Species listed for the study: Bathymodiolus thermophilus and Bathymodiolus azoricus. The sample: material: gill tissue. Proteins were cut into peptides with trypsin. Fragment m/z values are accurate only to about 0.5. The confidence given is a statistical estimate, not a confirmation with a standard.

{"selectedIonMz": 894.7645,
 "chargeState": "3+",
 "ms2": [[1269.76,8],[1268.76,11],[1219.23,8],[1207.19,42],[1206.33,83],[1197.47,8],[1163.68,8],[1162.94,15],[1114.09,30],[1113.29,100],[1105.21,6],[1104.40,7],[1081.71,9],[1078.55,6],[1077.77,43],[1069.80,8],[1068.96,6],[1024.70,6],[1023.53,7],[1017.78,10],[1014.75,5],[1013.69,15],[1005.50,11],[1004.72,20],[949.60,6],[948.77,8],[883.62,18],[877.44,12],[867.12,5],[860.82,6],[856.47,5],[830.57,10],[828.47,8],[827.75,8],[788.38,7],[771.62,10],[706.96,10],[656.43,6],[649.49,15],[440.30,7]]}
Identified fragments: y_6+ (649.49), y_9+ (1023.53), y_12++ (706.96), y_13++ (771.62), y_14++ (827.75), y_17++ (1013.69), y_18++ (1077.77), y_19++ (1113.29), y_20++ (1162.94), y_21++ (1206.33), b_15++ (830.57), b_18++ (1017.78), b_20++ (1081.71), b_22++ (1219.23), b_23++ (1268.76), y_8-NH3+ (877.44), y_15-H2O++ (883.62), y_17-H2O++ (1004.72), b_5-H2O+ (440.30), y_9+ 13C (1024.70)
Leading candidate: DGVSVAQEIELENKFENMGAQM[Oxidation]VK (85%) / DGVSVAQEIELENKFENM[Oxidation]GAQMVK (15%)
These differ only in where the modification sits.
Modified residues: oxidation on M22
Calculated monoisotopic mass: 2681.2677 Da
Explained intensity: 68%
Cleavages seen: 13 of 23
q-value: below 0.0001
Precursor neutral mass: 2681.272 Da